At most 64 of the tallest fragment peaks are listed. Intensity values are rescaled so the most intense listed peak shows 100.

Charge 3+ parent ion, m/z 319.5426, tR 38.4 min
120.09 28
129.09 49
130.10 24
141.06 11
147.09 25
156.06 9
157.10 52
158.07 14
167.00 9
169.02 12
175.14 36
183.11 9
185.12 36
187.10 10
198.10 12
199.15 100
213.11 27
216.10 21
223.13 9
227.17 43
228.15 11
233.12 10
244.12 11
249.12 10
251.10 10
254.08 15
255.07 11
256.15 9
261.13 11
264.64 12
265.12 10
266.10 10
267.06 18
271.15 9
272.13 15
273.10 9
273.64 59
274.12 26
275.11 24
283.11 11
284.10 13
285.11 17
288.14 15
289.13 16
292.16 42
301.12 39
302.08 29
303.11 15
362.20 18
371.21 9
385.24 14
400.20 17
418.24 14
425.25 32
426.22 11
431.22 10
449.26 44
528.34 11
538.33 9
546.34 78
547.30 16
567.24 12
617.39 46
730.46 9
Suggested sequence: LLLAPSSKK (confidence 99%)
Modified residues: none
Chemical formula: C44H81N11O12
Error: -0.7 ppm
Share of listed intensity explained: 35%
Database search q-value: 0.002
Protein: Helicase MOV-10 (MOV10, Q9HCE1)
Protein positions: 809-817
Protein's organism: Homo sapiens
Ions assigned:
120.09 28 unknown
129.09 49 y1-H2O
130.10 24 unknown
141.06 11 unknown
147.09 25 y1
156.06 9 unknown
157.10 52 unknown
158.07 14 unknown
167.00 9 unknown
169.02 12 unknown
175.14 36 unknown
183.11 9 unknown
185.12 36 unknown
187.10 10 unknown
198.10 12 unknown
199.15 100 a2
213.11 27 unknown
216.10 21 unknown
223.13 9 unknown
227.17 43 b2
228.15 11 unknown
233.12 10 unknown
244.12 11 unknown
249.12 10 unknown
251.10 10 unknown
254.08 15 unknown
255.07 11 unknown
256.15 9 unknown
261.13 11 unknown
264.64 12 unknown
265.12 10 unknown
266.10 10 unknown
267.06 18 unknown
271.15 9 unknown
272.13 15 unknown
273.10 9 unknown
273.64 59 y5(2+)
274.12 26 unknown
275.11 24 unknown
283.11 11 unknown
284.10 13 unknown
285.11 17 unknown
288.14 15 unknown
289.13 16 unknown
292.16 42 unknown
301.12 39 unknown
302.08 29 unknown
303.11 15 unknown
362.20 18 y3
371.21 9 unknown
385.24 14 unknown
400.20 17 unknown
418.24 14 unknown
425.25 32 unknown
426.22 11 unknown
431.22 10 unknown
449.26 44 y4
528.34 11 unknown
538.33 9 unknown
546.34 78 y5
547.30 16 y5 iso1
567.24 12 unknown
617.39 46 y6
730.46 9 y7

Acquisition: Organism(s): Homo sapiens. The sample was digested using trypsin. Instrument: Orbitrap Fusion Lumos (fragmentation by HCD). The fragment scans are low resolution (about ±0.5 m/z).